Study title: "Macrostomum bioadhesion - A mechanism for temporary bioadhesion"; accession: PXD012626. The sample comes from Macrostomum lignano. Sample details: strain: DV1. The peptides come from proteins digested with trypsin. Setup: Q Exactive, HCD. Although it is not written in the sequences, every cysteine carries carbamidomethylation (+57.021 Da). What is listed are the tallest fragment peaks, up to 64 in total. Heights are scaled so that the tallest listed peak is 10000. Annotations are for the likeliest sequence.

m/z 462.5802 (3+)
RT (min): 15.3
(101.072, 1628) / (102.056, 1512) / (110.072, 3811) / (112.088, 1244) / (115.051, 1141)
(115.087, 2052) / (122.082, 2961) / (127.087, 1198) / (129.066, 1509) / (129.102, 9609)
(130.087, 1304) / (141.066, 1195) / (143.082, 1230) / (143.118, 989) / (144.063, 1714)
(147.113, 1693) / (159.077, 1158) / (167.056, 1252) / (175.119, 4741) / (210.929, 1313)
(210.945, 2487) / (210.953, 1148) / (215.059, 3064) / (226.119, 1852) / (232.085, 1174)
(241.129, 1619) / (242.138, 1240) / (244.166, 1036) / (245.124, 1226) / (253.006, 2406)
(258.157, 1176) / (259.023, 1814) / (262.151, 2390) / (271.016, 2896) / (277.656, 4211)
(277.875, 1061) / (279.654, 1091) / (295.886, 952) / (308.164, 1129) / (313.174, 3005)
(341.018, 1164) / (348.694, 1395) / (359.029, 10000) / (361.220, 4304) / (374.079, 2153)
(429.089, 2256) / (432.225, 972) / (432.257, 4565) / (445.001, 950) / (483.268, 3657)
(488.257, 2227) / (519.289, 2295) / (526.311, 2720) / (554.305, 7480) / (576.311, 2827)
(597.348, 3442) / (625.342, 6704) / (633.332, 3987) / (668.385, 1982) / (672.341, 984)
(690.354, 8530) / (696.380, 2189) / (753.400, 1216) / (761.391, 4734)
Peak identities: y1 +R = 175.119 | y2 +S = 262.151 | y3 +V = 361.220 | y4 +A = 432.257 | y5 +S = 519.289 | y6 +G = 576.311 | y7 +G = 633.332 | y8 +G = 690.354 | y9 +A = 761.391 | b2 +TR = 258.157 | b4 +PQ = 483.268 | b4++ = 242.138 | b5 +A = 554.305 | b5++ = 277.656 | b6 +A = 625.342 | b6++ = 313.174 | b7 +A = 696.380 | b7++ = 348.694 | b8 +G = 753.400 | y2-NH3 = 245.124 | y6-H2O++ = 279.654 | y7-H2O++ = 308.164 | y8-H2O = 672.341 | b2-NH3 = 241.129 | a5 = 526.311 | a6 = 597.348 | a7 = 668.385 | internal GG = 115.051 | internal AA-CO = 115.087 | internal AG = 129.066 | internal SA-H2O = 141.066 | internal AA = 143.082 | internal SA = 159.077 | internal PQ = 226.119 | Q immonium = 101.072 | R-NH3 immonium = 112.088
Assignment: TRPQAAAGGGSAVSR
P(correct): 0.99
Modified residues: none
Calculated mass: 1384.7171 Da
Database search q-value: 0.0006
Observed mass: 1384.719 Da
Stretches of unproven order: T1-R2, P3-Q4